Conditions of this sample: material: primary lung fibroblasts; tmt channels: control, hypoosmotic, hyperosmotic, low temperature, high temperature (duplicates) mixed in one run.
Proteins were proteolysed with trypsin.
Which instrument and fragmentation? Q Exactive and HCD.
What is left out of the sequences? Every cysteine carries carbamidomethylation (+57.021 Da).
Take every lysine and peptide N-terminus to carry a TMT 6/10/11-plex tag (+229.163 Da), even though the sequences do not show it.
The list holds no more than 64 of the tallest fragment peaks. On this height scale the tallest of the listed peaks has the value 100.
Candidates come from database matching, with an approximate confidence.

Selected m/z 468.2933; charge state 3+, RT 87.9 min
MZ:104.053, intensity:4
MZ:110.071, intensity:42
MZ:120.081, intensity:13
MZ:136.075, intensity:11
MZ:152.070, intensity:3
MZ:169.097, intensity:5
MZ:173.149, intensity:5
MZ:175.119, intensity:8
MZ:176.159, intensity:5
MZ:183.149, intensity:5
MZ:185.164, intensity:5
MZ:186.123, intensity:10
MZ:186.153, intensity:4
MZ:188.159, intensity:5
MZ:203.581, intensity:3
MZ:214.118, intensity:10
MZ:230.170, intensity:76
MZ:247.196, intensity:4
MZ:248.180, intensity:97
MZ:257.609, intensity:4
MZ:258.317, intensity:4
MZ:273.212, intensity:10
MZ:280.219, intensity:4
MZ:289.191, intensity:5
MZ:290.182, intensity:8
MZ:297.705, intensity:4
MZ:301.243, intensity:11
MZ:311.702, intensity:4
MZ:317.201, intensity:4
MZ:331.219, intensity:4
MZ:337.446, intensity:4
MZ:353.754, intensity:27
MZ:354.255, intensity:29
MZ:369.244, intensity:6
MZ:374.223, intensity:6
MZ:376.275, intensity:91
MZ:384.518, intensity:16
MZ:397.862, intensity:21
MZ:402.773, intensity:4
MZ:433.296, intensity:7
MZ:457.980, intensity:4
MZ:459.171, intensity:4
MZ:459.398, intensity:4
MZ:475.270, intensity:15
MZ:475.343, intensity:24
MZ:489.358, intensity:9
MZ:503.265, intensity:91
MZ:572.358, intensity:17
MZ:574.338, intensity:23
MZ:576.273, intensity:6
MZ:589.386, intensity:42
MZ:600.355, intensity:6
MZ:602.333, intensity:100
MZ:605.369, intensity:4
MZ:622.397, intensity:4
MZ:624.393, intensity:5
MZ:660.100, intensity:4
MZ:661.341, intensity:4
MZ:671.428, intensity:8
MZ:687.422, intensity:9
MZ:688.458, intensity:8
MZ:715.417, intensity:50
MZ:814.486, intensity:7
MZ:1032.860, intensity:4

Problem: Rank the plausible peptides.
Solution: SGEVLVNVK
Conf.: near certain, 99%

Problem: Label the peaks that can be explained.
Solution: 376.275: y1+, 475.343: y2+, 589.386: y3+, 688.458: y4+, 317.201: b1+, 374.223: b2+, 503.265: b3+, 602.333: b4+, 715.417: b5+, 814.486: b6+, 572.358: y3-NH3+, 671.428: y4-NH3+, 475.270: a3+, 574.338: a4+, 687.422: a5+, 186.123: VN-CO internal, 214.118: VN internal, 230.170: intact tag

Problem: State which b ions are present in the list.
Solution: b1, b2, b3, b4, b5 and b6.